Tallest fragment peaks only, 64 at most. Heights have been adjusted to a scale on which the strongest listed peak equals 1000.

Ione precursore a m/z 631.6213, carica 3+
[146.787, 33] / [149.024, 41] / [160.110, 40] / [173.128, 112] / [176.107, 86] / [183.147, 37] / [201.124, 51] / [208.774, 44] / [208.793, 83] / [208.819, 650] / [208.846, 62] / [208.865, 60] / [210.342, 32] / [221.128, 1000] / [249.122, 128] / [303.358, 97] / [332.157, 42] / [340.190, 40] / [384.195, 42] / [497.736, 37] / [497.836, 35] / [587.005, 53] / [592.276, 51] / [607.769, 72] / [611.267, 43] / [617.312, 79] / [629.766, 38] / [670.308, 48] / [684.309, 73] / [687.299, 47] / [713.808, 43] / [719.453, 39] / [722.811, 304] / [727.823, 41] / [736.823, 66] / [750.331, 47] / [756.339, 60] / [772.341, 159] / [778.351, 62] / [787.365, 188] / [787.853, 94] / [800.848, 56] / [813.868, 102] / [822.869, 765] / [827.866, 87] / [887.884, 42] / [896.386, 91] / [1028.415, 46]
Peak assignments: -
Best match: not identified

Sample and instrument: Derived from Plasmodium berghei anka. The sample: strain: ANKA; extract: immunoprecipitation (on-bead digest). Acquired on Q Exactive HF.